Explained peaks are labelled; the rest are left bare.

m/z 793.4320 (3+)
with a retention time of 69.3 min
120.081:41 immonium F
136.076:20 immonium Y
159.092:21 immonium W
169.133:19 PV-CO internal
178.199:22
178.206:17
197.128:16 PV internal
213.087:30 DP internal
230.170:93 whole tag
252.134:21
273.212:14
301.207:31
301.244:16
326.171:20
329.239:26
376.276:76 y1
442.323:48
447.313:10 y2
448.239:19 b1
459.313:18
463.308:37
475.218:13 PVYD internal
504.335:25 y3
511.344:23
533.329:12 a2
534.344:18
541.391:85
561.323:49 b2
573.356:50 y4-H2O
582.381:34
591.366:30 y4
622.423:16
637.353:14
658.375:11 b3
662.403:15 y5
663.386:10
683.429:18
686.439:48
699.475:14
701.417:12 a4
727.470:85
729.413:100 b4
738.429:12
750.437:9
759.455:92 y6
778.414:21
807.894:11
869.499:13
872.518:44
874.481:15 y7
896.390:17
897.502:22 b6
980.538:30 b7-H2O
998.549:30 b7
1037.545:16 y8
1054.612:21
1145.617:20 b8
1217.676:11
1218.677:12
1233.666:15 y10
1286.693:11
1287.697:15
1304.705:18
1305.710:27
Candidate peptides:
#1 (tmt)-W(diox)LPAPATFPVYDPASGAK(tmt) (90%)
Mods: a TMT 6/10/11-plex tag on the N-terminus, dioxidation on W1 and a TMT 6/10/11-plex tag on K18
Formula: C107[13C]8H170N22[15N]2O30
Calculated monoisotopic mass: 2377.2724 Da
Bond coverage: 15 of 17
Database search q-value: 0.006
Taxon: Mus musculus

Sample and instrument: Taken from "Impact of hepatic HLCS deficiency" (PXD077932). Sample source (organism): Mus musculus. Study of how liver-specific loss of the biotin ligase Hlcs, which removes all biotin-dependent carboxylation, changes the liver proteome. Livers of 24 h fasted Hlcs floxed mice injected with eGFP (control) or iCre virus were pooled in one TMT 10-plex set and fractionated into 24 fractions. Sample details: run type: fraction series; material: liver; genotype: Hlcs floxed; time: 24 h fasted; tmt mix: eGFP-injected control and iCre-injected Hlcs liver knockout; fraction: 12. Digestion: trypsin. Data were collected with HCD fragmentation on Orbitrap Fusion Lumos.